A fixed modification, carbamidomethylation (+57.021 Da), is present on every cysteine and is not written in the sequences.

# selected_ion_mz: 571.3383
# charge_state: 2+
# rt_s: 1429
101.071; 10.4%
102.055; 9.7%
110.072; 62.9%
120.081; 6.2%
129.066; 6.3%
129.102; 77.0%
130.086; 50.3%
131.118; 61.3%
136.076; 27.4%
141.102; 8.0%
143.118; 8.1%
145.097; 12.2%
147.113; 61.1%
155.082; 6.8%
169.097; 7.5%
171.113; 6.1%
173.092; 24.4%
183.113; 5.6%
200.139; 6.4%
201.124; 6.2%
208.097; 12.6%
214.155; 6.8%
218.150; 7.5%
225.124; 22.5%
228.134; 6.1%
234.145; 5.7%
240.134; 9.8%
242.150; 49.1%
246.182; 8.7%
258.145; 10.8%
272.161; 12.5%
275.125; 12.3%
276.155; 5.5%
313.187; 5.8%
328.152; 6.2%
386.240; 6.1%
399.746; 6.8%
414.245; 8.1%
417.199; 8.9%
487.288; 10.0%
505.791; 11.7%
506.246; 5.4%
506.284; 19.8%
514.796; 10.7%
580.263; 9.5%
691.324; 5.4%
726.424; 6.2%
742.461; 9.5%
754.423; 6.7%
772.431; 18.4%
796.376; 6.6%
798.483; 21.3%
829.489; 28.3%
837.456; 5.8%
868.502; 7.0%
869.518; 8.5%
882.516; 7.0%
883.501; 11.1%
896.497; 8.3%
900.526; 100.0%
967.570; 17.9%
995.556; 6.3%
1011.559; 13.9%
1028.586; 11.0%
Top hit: LQASVRGPSVK
How sure: 99%
Monoisotopic mass: 1140.6615 Da
Error: +0.5 ppm
Matched intensity: 58%
From protein: B-cell receptor-associated protein 31 (Bcap31, Q61335)
Precursor neutral mass: 1140.662 Da
Peak identities: 101.07 is imm(Q); 129.10 is y1-H2O+; 130.09 is y1-NH3+; 147.11 is y1+; 155.08 is int GP; 214.16 is a2+; 225.12 is b2-NH3+; 240.13 is int ASV-H2O; 242.15 is b2+; 246.18 is y2+; 258.15 is int ASV; 313.19 is b3+; 414.25 is int ASVR; 487.29 is y5+; 505.79 is y10-H2O++; 506.28 is y10-NH3++; 514.80 is y10++; 742.46 is y7+; 829.49 is y8+; 868.50 is a9+; 882.52 is y9-H2O+; 883.50 is y9-NH3+; 896.50 is b9+; 900.53 is y9+; 967.57 is a10+; 995.56 is b10+; 1011.56 is y10-NH3+; 1028.59 is y10+
Probable co-eluting peptide: HHAAYVNNLNATEEK/3 at m/z 570.95, with 275.13 is b2+; 276.16 is y2+; 417.20 is b4+; 506.25 is y4+; 580.26 is b5+; 691.32 is y6+

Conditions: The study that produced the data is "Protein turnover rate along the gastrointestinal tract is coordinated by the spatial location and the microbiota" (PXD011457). The sample under study is from Mus musculus. Conditions of this sample: fraction: SAX fraction pH 11. Enzyme used for proteolysis: trypsin. How were the ions fragmented? By HCD.